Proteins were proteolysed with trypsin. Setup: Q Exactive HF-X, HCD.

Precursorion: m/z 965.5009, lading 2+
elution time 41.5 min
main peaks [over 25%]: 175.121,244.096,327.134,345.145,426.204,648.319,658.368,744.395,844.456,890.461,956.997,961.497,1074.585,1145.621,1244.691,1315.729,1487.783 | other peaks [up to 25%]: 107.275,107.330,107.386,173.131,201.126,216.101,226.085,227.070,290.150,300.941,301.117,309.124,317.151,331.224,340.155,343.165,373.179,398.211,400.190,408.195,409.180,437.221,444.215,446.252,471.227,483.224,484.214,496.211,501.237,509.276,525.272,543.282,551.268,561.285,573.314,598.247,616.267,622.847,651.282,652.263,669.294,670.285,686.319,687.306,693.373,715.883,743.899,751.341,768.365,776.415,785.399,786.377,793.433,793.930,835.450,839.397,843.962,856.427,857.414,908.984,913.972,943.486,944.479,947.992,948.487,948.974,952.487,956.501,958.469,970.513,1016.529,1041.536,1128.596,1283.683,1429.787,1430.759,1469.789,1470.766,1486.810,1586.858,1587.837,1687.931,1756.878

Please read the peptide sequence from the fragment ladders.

From precursor m/z 965.5009 and charge 2+, the neutral mass comes to 1928.987 Da.

y series, reading in from the C-terminus, initial value water plus a proton (19.018):
y1 175.121: +156.103 = R
y2 290.150: +115.029 = D
y3 437.221: +147.071 = F
y4 551.268: +114.047 = N
y5 648.319: +97.051 = P
y6 776.415: +128.096 = K
y7 890.461: +114.046 = N
y8 961.497: +71.036 = A
y9 1074.585: +113.088 = L/I
y10 1145.621: +71.036 = A
y11 1244.691: +99.070 = V
y12 1315.729: +71.038 = A
From: last y ion; to: whole peptide (MH+); difference: 614.27 = a gap that this step does not resolve

b ladder from the N-terminus, baseline proton = 1.007:
b2 244.096: +243.089 = maybe D + Q, or E + N, or G + W; order not shown
b3 345.145: +101.049 = T
b4 444.215: +99.070 = V
b5 501.237: +57.022 = G
b7 686.319: +185.082 = maybe A + N, or G + Q; order not shown
b9 856.427: +170.108 = maybe A + V, or G + L/I; order not shown

Between the cleavages of b 501.237 and y 1315.729, by the precursor mass: 114.04 = N

Combined: <243.089>TVGNAVALANKPNFDR. These steps give only the mass of each gap. L = Leu or Ile.

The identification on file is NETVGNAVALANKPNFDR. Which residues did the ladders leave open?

NE weighs 243.086, for the gap of 243.089.
The peptide's calculated mass is 1928.970 Da.

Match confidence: 0.90
Annotated peaks: TV-CO internal = 173.131, y1+ = 175.121, TV internal = 201.126, a2+ = 216.101, b2-H2O+ = 226.085, b2-NH3+ = 227.070, b2+ = 244.096, y2+ = 290.150, a3+ = 317.151, b3-H2O+ = 327.134, b3+ = 345.145, b4-H2O+ = 426.204, y3+ = 437.221, b4+ = 444.215, b5-H2O+ = 483.224, b5-NH3+ = 484.214, b5+ = 501.237, y4+ = 551.268, y10++ = 573.314, y11++ = 622.847, y5+ = 648.319, y12++ = 658.368, b7-NH3+ = 669.294, b7+ = 686.319, y14++ = 743.899, b8-NH3+ = 768.365, y6+ = 776.415, y15++ = 793.433, y16-NH3++ = 835.450, b9-NH3+ = 839.397, y16++ = 843.962, b9+ = 856.427, y7+ = 890.461, y8-H2O+ = 943.486, y8-NH3+ = 944.479, b10-NH3+ = 952.487, prec-H2O++ = 956.501, prec-NH3++ = 956.997, y8+ = 961.497, y9+ = 1074.585, y10-NH3+ = 1128.596, y10+ = 1145.621, y11+ = 1244.691, y12+ = 1315.729